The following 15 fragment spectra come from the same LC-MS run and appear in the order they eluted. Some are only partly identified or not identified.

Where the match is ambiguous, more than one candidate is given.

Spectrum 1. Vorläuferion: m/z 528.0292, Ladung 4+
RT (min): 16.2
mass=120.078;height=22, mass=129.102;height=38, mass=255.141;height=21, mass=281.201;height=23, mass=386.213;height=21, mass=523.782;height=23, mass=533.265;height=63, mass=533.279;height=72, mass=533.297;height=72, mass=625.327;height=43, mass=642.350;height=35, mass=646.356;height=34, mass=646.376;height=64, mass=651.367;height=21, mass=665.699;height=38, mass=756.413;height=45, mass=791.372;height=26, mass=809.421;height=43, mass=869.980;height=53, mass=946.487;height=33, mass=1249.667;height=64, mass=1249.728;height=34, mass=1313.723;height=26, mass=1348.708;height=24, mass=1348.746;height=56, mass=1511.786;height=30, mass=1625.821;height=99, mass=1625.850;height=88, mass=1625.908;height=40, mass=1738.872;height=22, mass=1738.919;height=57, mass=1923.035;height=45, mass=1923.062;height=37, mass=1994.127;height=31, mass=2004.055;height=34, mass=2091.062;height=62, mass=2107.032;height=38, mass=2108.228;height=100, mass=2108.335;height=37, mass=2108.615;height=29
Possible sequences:
1. NAGKINYVFRHYIFNPR (confidence 0.90)
Matched peaks:
y3+	386.213
y4+	533.279
y5+	646.376
y6+	809.421
y7+	946.487
y9+	1249.667
y9++	625.327
y10+	1348.746
y11+	1511.786
y11++	756.413
y12+	1625.821
y13+	1738.919
y13++	869.980
y16+++	665.699
y2-NH3+	255.141
b11-NH3++	642.350
p-NH3++++	523.782
imm. F	120.078

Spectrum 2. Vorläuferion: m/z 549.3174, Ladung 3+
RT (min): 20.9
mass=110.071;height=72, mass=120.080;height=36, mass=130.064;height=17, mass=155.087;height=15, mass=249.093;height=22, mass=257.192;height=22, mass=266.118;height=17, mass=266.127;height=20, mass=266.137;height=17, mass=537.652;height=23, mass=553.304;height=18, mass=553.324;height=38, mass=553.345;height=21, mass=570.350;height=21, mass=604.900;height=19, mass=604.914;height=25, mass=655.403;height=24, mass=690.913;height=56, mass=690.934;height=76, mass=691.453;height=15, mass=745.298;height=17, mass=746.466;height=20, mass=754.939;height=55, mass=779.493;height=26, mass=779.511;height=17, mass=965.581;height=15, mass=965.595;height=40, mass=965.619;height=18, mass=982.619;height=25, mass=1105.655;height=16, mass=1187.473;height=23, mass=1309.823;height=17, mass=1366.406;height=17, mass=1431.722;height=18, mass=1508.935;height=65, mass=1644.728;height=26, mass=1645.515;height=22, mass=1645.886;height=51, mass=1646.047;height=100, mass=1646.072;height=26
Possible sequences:
1. HQGDILSVIIPRARA (confidence 0.90)
Matched peaks:
y5+	570.350
y9+	982.619
y11++	604.900
y13++	690.913
y14++	754.939
b2+	266.127
y5-NH3+	553.324
y7-NH3+	779.493
y9-NH3+	965.595
imm. H	110.071

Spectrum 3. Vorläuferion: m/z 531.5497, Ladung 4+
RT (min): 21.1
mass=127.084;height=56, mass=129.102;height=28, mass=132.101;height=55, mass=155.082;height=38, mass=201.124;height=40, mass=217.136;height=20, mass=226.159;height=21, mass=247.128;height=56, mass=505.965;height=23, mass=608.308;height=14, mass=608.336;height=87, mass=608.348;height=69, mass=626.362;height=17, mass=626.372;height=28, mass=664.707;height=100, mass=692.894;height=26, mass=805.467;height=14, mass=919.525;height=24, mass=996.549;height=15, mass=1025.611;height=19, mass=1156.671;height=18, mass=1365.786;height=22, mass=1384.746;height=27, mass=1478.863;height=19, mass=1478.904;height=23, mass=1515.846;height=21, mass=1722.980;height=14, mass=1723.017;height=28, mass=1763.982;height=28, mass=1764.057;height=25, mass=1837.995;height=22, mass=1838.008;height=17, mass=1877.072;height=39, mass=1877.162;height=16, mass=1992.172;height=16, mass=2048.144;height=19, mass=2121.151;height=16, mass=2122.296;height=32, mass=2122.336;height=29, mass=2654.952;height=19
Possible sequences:
1. GPPKLDIRKEEKQIMIDI (confidence 0.90)
Matched peaks:
y1+	132.101
y2+	247.128
y12+	1515.846
y12+++	505.965
b2+	155.082
b6+	608.336
b15+	1763.982
b16+	1877.072
b16+++	626.362
b17++	996.549
b17+++	664.707
y11-H2O+	1384.746
y11-H2O++	692.894
y17-H2O+	2048.144
a2+	127.084
internal PK	226.159

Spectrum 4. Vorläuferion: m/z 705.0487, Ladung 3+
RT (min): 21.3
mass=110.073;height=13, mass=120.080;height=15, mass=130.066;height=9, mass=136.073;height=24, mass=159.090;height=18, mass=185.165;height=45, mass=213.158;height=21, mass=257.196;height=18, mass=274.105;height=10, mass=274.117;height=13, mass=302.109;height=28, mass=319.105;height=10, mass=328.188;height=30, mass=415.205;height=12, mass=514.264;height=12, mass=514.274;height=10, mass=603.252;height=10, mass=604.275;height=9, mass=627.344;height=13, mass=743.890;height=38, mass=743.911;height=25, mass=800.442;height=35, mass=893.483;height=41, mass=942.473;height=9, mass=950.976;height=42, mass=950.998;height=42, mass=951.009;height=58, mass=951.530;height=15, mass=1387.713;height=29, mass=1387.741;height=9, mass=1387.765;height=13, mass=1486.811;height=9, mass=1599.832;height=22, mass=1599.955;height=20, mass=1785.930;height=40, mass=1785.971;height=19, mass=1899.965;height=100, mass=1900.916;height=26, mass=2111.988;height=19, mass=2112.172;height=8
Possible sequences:
1. VIDWLVSNQSVRNRQEGL (confidence 0.90)
Matched peaks:
y12+	1387.713
y13+	1486.811
y13++	743.890
y14+	1599.832
y14++	800.442
y15+	1785.930
y15++	893.483
y16+	1900.916
y16++	950.976
b2+	213.158
b3+	328.188
b4+	514.264
b5+	627.344
y16-NH3++	942.473
a2+	185.165
internal DW-CO	274.117
internal DW	302.109
imm. W	159.090

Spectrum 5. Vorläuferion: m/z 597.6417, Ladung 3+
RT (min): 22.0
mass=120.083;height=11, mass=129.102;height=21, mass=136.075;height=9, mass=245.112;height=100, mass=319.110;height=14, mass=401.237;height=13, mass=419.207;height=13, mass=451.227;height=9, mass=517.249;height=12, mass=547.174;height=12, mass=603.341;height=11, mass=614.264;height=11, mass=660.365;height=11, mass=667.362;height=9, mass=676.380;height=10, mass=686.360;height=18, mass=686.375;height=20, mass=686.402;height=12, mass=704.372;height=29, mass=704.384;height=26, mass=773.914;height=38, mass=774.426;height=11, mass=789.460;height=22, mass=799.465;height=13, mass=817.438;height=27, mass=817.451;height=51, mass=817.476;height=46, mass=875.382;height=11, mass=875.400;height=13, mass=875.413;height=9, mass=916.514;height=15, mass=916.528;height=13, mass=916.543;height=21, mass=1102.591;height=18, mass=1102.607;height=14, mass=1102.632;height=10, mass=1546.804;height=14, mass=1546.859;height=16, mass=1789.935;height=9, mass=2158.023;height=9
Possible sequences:
1. FRDIATIVADKCVNPE (confidence 0.99)
Matched peaks:
y2+	245.112
y8+	875.400
b3+	419.207
b5+	603.341
b6+	704.372
b7+	817.451
b8+	916.528
b10+	1102.591
b12++	667.362
b14+	1546.804
b14++	773.914
b6-H2O+	686.360
b7-H2O+	799.465
a6+	676.380
a7+	789.460
imm. F	120.083
b14++ isotope	774.426

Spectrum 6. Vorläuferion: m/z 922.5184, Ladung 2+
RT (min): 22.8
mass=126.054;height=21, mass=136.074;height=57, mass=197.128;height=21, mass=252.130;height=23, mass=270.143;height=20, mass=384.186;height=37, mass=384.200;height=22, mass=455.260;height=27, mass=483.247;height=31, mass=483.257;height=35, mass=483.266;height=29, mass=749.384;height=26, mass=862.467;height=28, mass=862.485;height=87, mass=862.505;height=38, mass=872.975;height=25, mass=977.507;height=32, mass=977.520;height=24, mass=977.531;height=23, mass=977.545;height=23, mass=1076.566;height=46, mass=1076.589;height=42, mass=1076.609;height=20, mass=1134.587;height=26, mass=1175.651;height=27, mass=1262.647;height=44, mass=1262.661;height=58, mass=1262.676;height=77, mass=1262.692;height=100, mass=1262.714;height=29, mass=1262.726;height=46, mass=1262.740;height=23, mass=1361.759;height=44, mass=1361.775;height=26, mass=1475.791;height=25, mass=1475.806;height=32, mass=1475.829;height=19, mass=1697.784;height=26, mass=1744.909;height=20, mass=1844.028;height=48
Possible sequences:
1. VPTANVSVVDLTCRLEK (confidence 0.99)
Matched peaks:
y6+	749.384
y7+	862.485
y8+	977.507
y9+	1076.566
y10+	1175.651
y11+	1262.676
y12+	1361.759
y13+	1475.791
y16+	1744.909
y16++	872.975
b2+	197.128
b5+	483.257
a5+	455.260
internal PTA-H2O	252.130
internal PTA	270.143
internal PTAN	384.186

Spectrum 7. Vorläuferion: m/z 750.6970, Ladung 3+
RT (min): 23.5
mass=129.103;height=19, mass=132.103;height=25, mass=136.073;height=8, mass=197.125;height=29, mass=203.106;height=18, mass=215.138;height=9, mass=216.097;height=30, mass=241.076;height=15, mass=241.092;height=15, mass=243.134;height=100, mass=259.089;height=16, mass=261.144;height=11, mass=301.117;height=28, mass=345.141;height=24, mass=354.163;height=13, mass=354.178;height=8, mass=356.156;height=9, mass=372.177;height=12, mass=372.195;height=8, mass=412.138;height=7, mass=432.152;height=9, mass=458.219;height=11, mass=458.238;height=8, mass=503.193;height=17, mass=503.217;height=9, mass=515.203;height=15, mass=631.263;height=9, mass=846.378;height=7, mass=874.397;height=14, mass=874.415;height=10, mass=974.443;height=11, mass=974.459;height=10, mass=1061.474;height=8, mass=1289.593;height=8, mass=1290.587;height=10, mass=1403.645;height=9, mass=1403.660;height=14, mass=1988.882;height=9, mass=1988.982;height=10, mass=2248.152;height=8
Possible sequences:
1. GDQMAQKSQSTQISQELEEL (confidence 0.99)
Matched peaks:
y1+	132.103
y2+	261.144
y15++	874.415
b3+	301.117
b4+	432.152
b5+	503.193
b6+	631.263
b8+	846.378
b9+	974.443
b10+	1061.474
b12+	1290.587
b13+	1403.660
b16++	874.397
y2-H2O+	243.134
y3-H2O+	372.177
internal SQ	216.097
internal EE	259.089
internal SQE	345.141
internal ISQE	458.219

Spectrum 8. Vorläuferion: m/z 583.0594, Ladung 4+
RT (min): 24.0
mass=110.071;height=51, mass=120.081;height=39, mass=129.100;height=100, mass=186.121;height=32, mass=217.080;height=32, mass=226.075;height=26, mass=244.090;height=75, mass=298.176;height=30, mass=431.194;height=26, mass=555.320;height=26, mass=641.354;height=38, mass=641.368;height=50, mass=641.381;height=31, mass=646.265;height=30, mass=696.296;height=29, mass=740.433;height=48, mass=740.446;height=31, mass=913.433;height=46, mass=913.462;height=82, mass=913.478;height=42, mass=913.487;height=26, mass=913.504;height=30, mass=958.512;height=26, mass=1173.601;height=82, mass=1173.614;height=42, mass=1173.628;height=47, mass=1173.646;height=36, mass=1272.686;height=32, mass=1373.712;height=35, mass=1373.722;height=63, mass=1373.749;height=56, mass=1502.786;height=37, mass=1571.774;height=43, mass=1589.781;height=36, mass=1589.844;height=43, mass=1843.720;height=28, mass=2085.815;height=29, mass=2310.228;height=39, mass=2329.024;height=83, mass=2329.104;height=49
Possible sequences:
1. GKPVTTGVSETVFLPREDHLF (confidence 0.90)
Matched peaks:
y7+	913.462
y9+	1173.601
y10+	1272.686
y11+	1373.722
y12+	1502.786
y13+	1589.781
b2+	186.121
b7+	641.368
b8+	740.433
y13-H2O+	1571.774
internal PVT	298.176
internal PVTTGV	555.320
imm. H	110.071
imm. F	120.081

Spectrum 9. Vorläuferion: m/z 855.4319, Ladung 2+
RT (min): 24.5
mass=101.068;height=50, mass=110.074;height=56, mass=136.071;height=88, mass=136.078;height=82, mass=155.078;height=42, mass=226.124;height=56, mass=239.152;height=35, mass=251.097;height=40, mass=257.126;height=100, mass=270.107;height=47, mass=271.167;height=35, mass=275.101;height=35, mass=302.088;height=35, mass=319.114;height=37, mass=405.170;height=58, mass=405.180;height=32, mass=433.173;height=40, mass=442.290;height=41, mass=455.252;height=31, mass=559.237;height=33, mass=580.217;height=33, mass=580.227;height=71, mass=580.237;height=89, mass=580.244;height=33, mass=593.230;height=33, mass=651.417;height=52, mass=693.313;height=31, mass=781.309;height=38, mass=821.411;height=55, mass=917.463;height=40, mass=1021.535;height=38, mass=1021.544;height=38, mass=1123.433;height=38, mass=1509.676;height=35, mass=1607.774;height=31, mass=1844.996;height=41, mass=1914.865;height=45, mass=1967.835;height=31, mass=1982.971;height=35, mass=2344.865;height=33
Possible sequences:
1. FDQANLTVKLPDGYE (confidence 0.90)
Matched peaks:
y5+	580.227
y6+	693.313
y7+	821.411
y9+	1021.535
b5-NH3+	559.237
imm. Q	101.068
imm. Y	136.078

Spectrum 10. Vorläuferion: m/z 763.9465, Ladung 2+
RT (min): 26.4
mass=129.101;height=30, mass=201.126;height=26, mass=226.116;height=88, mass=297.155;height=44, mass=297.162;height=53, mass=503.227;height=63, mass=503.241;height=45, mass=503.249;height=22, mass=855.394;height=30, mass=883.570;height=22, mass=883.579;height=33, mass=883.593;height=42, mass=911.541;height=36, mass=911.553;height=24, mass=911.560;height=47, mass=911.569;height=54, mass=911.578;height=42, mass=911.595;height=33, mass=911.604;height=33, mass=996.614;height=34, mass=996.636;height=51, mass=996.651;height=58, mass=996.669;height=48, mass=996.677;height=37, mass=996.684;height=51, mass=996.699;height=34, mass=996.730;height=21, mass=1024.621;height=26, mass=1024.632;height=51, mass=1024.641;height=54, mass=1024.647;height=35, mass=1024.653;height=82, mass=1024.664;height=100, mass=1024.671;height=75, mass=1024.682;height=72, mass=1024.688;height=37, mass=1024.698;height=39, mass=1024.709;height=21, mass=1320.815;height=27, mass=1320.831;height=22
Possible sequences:
1. IRLLVTSQLPQAMG (confidence 0.60)
2. anything else (confidence 0.40)
Matched peaks:
y5+	503.227
b8+	911.569
b9+	1024.653
b12+	1320.815
a8+	883.570
a9+	996.651

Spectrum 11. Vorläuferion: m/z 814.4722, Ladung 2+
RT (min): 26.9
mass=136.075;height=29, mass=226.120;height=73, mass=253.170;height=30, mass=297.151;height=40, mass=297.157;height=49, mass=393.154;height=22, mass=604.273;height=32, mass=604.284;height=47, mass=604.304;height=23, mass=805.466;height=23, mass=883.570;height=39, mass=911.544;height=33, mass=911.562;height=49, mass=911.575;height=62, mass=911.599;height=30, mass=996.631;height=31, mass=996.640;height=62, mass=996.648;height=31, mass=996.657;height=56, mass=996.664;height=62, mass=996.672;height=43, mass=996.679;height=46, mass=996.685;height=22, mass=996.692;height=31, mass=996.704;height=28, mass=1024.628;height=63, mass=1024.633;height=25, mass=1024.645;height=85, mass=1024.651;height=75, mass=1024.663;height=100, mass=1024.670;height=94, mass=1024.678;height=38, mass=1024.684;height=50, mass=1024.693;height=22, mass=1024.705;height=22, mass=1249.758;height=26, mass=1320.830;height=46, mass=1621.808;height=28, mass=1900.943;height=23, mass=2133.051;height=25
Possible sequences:
1. IRLLVTSQLPQAMGT (confidence 0.90)
Matched peaks:
y6+	604.273
b8+	911.562
b9+	1024.651
b11+	1249.758
a8+	883.570
a9+	996.657
p-H2O++	805.466

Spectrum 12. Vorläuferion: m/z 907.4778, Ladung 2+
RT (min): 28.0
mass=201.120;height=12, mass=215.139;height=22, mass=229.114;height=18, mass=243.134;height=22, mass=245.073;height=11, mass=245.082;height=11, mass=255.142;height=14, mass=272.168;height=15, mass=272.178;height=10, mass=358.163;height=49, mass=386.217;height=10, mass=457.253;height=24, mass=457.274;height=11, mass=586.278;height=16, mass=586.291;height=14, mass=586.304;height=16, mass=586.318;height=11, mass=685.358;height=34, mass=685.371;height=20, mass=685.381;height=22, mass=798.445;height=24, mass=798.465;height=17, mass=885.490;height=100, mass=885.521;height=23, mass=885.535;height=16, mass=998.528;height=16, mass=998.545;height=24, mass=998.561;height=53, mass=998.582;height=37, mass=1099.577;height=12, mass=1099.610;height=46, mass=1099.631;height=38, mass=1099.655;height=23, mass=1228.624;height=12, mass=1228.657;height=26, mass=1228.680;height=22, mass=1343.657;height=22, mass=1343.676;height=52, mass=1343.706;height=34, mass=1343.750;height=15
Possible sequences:
1. LEDLDETISIVEANPR (confidence 0.99)
Matched peaks:
y2+	272.168
y3+	386.217
y4+	457.253
y5+	586.291
y6+	685.358
y7+	798.445
y8+	885.490
y9+	998.561
y10+	1099.610
y11+	1228.657
y12+	1343.676
b2+	243.134
b3+	358.163
b5+	586.278
b11+	1228.624
y2-NH3+	255.142
a2+	215.139
internal IS	201.120
internal DL	229.114
internal ED	245.073

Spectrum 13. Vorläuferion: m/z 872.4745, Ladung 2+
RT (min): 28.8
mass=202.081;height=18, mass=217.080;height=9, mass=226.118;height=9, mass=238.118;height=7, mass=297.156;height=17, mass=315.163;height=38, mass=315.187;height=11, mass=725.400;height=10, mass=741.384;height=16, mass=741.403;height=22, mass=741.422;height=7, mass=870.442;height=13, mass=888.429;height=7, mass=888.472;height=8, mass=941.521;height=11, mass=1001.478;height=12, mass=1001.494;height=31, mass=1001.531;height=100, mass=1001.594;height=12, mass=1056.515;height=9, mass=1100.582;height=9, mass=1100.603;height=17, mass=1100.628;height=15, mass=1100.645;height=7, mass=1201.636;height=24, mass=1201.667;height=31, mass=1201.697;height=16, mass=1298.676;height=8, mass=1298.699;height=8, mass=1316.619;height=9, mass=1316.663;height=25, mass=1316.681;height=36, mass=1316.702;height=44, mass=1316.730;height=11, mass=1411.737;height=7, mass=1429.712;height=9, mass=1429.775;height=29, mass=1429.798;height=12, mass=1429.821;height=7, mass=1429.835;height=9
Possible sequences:
1. NSLLDTVPVRSSVDEL (confidence 0.90)
Matched peaks:
y9+	1001.531
y10+	1100.603
y11+	1201.636
y12+	1316.663
y13+	1429.775
b2+	202.081
b3+	315.163
y12-H2O+	1298.676
y13-H2O+	1411.737
b3-H2O+	297.156
b7-H2O+	725.400
internal DT	217.080

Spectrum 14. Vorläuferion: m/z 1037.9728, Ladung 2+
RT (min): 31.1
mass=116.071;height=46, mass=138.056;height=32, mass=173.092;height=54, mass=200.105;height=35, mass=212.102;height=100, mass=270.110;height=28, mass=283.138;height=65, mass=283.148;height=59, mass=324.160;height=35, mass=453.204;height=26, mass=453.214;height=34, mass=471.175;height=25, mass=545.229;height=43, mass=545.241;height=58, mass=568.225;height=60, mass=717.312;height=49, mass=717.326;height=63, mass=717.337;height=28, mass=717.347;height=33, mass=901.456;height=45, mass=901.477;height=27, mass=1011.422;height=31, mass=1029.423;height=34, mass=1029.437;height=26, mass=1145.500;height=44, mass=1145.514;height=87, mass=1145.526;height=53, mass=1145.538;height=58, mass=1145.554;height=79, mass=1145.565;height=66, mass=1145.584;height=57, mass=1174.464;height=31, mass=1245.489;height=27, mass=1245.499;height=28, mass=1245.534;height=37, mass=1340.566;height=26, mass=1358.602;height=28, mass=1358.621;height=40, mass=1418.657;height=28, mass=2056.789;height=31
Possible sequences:
1. APPEEDCTSVTDLPNAFDGP (confidence 0.90)
Matched peaks:
y1+	116.071
y2+	173.092
y7+	717.326
y11+	1145.554
b10+	1029.423
b12+	1245.489
b13+	1358.602
y3-H2O+	270.110
y14-H2O+	1418.657
b10-H2O+	1011.422
b13-H2O+	1340.566
p-NH3++	1029.437
internal PNA	283.138
internal PPE	324.160
internal PPEE	453.204
internal PEED	471.175
internal PNAFD	545.241
internal PPEED	568.225

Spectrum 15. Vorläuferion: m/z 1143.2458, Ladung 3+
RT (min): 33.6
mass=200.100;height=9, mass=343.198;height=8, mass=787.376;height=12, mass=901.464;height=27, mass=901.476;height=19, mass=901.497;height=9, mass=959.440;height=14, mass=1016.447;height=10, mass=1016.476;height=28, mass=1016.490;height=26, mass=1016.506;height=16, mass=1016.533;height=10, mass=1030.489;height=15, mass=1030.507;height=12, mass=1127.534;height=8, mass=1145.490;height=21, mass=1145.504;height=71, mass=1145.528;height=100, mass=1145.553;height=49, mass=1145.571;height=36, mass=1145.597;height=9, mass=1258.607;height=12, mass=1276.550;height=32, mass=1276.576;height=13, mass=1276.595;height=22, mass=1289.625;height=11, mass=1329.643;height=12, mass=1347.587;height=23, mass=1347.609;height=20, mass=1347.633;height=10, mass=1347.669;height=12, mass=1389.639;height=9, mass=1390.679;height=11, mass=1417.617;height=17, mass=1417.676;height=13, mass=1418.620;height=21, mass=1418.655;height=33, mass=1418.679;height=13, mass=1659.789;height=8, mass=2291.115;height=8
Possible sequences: no peptide assigned

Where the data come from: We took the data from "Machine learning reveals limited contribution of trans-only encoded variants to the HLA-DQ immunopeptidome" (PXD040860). Sampled organism(s): Homo sapiens. Sample details: run type: fraction series; strain: IHW09060; material: HLA-homozygous B lymphoblastoid cells; medium: RPMI with 15% fetal bovine serum and sodium pyruvate; extract: HLA-DQ-bound peptides (SPVL3 antibody affinity eluate); fraction: RP-HPLC fraction 23. These peptides were analyzed without prior protease digestion. Instrument for these spectra: TripleTOF 5600.